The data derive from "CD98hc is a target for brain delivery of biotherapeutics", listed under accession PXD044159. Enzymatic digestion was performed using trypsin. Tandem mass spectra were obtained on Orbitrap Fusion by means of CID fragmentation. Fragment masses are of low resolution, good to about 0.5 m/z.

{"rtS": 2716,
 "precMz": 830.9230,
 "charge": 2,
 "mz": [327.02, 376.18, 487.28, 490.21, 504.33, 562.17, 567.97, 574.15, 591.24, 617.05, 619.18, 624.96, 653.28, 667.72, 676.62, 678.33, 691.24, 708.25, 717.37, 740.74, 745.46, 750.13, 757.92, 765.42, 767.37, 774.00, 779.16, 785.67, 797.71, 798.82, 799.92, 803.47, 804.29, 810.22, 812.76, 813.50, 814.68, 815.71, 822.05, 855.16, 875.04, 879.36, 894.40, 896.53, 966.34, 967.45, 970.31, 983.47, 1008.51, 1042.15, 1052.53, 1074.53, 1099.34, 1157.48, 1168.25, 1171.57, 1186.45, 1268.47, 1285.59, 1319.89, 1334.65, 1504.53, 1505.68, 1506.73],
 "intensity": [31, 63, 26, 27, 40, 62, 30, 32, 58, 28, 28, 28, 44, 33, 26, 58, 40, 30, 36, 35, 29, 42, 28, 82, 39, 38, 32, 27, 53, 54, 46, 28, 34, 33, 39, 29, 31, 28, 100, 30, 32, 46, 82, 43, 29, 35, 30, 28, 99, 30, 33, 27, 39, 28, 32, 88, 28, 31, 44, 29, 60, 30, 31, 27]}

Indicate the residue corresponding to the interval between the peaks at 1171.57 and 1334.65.
The residue mass of tyrosine (Y) is 163.06, which matches the gap of 163.08.

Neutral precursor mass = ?
1659.831 Da; that is (m/z − 1.00728) times 2.

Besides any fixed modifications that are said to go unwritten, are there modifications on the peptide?
Reportable modification: yes; a TMT 6/10/11-plex tag on K12.

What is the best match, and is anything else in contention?
INVYYNESSSQK[TMT6plex] (prob. 99%)

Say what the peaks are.
376.18,y1
487.28,y2-NH3
490.21,b4
504.33,y2
591.24,y3
653.28,b5
678.33,y4
717.37,y10++
765.42,y5
767.37,b6
822.05,precursor-H2O++
894.40,y6
896.53,b7
966.34,b8-NH3
983.47,b8
1008.51,y7
1157.48,b10
1171.57,y8
1285.59,b11
1334.65,y9

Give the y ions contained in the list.
y1, y2, y3, y4, y5, y6, y7, y8, y9 and y10.